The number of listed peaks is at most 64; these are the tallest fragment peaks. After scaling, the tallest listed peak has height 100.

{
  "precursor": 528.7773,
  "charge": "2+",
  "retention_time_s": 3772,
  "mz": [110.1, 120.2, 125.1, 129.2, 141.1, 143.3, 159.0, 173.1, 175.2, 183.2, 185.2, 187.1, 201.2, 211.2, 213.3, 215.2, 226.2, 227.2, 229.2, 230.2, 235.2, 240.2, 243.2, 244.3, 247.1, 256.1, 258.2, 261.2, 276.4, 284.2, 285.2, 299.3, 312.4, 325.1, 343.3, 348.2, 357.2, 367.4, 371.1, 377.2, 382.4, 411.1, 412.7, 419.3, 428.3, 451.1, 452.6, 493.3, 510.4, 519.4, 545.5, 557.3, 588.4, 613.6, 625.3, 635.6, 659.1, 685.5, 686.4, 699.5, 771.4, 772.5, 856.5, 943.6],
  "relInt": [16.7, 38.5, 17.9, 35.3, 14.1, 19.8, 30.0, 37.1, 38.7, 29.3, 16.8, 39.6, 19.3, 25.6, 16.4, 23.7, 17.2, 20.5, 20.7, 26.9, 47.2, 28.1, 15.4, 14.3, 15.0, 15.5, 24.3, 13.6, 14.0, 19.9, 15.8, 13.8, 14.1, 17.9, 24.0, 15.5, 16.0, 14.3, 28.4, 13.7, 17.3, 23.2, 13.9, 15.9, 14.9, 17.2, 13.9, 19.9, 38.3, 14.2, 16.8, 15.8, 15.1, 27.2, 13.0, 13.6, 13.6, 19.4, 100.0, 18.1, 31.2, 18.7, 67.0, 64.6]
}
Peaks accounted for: 120.2 imm(F) | 173.1 a2 | 175.2 y1 | 183.2 b2-H2O | 201.2 b2 | 230.2 a3 | 240.2 b3-H2O | 258.2 b3 | 343.3 a4 | 428.3 b5 | 557.3 b6-H2O | 686.4 y6 | 856.5 y8 | 943.6 y9
Peptide: ISGLGFSGYR (0.99)
Chemical formula: C48H73N13O14
Share of listed intensity explained: 35%
Cleavages seen: 6 of 9
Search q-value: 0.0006
From protein: 3-dehydroquinate dehydratase (aroQ, Q9RW91)
Residues: 123-132
Protein's organism: Deinococcus radiodurans
Measured neutral mass: 1055.540 Da
Residues whose order the peaks leave open: F6-Y9

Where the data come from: For digestion, trypsin was used. Fragmentation was carried out by HCD. Fragment tolerance: 0.5 m/z.